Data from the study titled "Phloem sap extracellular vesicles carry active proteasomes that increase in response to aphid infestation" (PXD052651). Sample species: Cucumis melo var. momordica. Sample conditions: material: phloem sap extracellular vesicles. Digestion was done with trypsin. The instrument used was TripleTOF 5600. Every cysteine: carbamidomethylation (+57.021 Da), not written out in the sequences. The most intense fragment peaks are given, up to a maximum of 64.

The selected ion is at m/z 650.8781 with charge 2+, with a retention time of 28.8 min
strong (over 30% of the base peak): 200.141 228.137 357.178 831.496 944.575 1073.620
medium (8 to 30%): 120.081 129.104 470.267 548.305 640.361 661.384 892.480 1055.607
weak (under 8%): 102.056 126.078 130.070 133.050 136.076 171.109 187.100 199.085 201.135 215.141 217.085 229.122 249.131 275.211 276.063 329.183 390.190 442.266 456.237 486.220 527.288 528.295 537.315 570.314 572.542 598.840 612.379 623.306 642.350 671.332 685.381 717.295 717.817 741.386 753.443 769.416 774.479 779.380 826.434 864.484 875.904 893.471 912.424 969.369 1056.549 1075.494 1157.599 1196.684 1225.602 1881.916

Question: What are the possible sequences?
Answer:
1) NIEIGIIGTDKK, probability 99%

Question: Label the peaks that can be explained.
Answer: 275.211 y2, 548.305 y5, 661.384 y6, 774.479 y7, 831.496 y8, 944.575 y9, 1073.620 y10, 537.315 y10++, 228.137 b2, 357.178 b3, 470.267 b4, 527.288 b5, 640.361 b6, 753.443 b7, 129.104 y1-H2O, 1055.607 y10-H2O, 200.141 a2, 329.183 a3, 442.266 a4, 102.056 immonium E

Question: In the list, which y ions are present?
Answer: y2, y5, y6, y7, y8, y9 and y10.

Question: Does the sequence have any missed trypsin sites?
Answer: After K11; 1 in total.

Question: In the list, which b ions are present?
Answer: b2, b3, b4, b5, b6 and b7.